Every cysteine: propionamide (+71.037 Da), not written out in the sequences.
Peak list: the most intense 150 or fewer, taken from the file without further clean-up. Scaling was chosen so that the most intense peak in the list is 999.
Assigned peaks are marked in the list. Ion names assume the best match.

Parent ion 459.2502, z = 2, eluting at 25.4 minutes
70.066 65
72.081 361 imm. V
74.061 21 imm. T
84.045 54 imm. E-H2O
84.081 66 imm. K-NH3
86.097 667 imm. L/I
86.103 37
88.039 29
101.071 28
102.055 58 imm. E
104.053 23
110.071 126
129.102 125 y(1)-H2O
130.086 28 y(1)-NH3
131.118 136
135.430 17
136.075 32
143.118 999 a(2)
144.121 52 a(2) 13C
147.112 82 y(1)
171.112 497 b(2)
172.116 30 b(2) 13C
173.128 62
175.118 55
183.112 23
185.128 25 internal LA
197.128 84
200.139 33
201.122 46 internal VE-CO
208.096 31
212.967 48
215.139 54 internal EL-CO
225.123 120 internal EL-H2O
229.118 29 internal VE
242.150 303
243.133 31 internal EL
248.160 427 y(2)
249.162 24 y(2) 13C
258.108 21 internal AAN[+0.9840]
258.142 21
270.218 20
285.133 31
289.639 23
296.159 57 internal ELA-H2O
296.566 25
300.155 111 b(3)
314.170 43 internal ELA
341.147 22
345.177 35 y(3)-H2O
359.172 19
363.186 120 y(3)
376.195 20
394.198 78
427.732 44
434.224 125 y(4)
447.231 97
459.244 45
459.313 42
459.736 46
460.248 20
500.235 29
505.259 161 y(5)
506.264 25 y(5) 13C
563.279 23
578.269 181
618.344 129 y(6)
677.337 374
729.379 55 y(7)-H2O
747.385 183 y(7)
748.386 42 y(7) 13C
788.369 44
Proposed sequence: AVELAAN[+0.9840]TK
Chance of being right: 99%
Mods: deamidation on N7
Calculated monoisotopic mass: 916.4866 Da
Error: -0.8 ppm
Intensity explained: 68%
Cleavages seen: 7 of 8
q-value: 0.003
Protein's organism: Bos taurus

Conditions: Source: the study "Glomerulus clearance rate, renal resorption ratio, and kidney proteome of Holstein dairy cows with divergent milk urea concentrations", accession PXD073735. The sample is from Bos taurus. Experimental condition: strain: German Holstein; material: kidney cortex and medulla; medium: total mixed ration, 15% crude protein. The digest was prepared with trypsin. For these measurements the instrument was Q Exactive HF.